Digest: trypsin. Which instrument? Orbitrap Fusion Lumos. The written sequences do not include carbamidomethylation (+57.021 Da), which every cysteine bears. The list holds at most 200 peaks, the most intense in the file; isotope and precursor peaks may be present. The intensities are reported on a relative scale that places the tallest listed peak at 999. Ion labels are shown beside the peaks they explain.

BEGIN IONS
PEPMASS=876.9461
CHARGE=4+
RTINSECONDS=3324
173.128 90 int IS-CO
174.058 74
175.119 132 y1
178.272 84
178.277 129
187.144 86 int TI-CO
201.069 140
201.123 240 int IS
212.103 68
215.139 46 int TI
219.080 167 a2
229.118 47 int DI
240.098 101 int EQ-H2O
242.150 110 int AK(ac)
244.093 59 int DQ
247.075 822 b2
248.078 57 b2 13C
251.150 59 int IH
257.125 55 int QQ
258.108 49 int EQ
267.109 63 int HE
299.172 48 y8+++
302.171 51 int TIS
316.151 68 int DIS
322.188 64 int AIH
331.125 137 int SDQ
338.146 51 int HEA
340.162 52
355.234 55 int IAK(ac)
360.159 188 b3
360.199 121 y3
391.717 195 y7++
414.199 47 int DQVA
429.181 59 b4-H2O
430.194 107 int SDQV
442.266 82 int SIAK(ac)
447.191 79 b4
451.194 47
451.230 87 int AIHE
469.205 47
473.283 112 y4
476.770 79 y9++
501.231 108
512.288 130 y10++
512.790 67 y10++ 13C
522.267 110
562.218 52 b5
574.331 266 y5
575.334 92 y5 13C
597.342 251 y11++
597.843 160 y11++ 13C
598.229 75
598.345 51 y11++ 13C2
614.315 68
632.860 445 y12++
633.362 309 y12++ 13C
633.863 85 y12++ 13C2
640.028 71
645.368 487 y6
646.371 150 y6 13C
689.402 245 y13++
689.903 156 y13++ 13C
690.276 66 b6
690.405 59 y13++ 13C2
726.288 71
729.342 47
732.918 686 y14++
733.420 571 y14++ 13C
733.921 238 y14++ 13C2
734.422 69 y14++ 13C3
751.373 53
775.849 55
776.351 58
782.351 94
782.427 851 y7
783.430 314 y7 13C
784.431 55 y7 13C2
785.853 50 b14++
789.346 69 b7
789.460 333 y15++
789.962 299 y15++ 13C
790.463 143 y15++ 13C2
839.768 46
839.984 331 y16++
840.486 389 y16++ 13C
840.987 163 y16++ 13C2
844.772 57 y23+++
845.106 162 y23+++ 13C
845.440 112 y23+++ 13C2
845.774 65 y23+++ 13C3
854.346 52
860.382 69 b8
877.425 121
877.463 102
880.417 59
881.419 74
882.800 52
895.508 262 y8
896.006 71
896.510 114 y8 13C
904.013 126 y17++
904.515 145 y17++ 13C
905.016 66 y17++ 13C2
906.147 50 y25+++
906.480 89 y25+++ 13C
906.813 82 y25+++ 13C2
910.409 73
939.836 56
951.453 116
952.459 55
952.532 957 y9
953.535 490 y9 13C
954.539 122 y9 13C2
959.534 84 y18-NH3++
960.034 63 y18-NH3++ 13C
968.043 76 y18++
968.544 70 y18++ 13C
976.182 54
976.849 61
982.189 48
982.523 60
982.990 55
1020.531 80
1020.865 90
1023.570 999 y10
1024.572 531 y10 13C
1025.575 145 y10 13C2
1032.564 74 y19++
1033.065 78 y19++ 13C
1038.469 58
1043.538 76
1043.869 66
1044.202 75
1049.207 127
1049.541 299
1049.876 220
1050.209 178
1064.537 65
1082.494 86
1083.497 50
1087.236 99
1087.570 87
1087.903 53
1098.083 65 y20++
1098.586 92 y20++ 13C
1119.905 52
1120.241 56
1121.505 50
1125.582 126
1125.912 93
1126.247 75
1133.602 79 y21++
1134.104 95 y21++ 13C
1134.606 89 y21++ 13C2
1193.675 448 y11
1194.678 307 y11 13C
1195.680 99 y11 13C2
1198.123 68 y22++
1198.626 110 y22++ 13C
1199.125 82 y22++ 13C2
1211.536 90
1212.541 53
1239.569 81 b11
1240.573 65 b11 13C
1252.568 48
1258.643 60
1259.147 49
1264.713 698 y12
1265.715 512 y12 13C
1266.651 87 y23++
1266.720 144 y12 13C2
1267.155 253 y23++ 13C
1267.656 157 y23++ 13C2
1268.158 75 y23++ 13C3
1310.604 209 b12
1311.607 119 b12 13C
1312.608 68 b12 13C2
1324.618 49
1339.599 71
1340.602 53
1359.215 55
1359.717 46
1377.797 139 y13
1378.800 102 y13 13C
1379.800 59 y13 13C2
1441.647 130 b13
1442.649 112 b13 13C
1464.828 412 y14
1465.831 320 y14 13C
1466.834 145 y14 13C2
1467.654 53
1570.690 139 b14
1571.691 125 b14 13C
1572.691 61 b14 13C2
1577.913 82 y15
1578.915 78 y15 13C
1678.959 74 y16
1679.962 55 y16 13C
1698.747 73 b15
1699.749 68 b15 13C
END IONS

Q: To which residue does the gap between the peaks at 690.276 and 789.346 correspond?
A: Here the gap is 99.070, a match for valine (V) with its residue mass of 99.068.

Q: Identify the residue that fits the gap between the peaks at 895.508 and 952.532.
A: The interval measures 57.024 and matches glycine (G), residue mass 57.021.

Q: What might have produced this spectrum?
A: MDISDQVAIHEAMEQQTISIAK(ac)AGIHATLNAR
Chance of being right: 0.90

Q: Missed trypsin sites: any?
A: It has none.

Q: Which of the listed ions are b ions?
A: b2, b3, b4, b5, b6, b7, b8, b11, b12, b13, b14 and b15.

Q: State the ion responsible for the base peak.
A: For m/z 1023.570, the assignment is y10: the last 10 residues (AGIHATLNAR), charge 1+.